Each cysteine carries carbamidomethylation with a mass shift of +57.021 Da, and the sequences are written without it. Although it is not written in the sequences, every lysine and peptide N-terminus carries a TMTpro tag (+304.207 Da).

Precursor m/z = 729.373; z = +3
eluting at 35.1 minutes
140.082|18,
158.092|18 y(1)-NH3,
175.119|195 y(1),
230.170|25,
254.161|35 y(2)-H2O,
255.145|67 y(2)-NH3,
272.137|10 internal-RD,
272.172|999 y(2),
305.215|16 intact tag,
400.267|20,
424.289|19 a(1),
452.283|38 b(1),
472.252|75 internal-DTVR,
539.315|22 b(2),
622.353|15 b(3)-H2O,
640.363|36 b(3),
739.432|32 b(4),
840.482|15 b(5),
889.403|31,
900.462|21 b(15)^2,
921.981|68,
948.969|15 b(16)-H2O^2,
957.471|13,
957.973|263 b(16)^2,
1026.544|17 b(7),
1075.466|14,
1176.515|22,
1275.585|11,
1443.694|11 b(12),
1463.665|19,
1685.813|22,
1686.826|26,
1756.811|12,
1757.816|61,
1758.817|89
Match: FSTVTGESGSADTVRDPR
Reliability: 0.99
Other possibilities: none close
Modifications: only the fixed ones; Chemical formula: C85[13C]7H149N25[15N]2O34; Cleavages seen: 10 of 17; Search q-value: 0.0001; From protein: Catalase (Cat, P24270); Organism: Mus musculus; Precursor neutral mass: 2185.097 Da; Order not fixed by the main ion series: G6-E7, S8-D12, T13-R15

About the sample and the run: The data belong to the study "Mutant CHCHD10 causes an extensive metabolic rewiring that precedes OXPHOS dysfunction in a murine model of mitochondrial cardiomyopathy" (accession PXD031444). Species of origin: Mus musculus. The study asks how mutant CHCHD10 drives metabolic rewiring and the mitochondrial integrated stress response in the heart before bioenergetic failure. Heart tissue from CHCHD10 knock-in mutant mice and wild-type controls was profiled by proteomics. Sample conditions: material: heart. Protein cleavage by trypsin. These are HCD spectra acquired on Orbitrap Fusion Lumos.